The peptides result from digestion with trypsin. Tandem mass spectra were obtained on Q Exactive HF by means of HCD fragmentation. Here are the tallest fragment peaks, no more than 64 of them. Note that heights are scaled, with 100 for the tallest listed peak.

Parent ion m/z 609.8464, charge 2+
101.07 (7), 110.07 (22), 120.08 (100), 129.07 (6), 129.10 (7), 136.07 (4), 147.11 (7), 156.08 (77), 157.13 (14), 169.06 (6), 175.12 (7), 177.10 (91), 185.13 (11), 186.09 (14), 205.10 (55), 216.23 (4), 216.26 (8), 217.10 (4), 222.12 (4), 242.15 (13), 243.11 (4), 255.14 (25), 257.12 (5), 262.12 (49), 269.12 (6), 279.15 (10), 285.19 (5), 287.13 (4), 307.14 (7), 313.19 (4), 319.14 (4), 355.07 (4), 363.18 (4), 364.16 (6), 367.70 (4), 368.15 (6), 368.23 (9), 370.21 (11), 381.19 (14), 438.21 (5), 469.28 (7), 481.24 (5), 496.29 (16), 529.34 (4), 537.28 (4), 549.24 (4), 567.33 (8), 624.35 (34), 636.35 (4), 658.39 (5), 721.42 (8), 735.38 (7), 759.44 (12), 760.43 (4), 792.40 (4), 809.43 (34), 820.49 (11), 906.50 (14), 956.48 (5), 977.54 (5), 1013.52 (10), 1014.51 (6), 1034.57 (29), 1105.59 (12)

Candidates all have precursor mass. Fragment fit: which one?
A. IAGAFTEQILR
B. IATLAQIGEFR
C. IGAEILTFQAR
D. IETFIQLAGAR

Choice A, IAGAFTEQILR.

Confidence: 0.99
Fragment ions:
| m/z | ion |
|---|---|
| 120.08 | imm. F |
| 1034.57 | y9 |
| 906.50 | y7 |
| 157.13 | a2 |
| 242.15 | b3 |
| 1105.59 | y10 |
| 759.44 | y6 |
| 185.13 | b2 |
| 175.12 | y1 |
| 101.07 | imm. Q |
| 658.39 | y5 |
| 977.54 | y8 |
| 285.19 | a4 |
| 313.19 | b4 |
| 529.34 | y4 |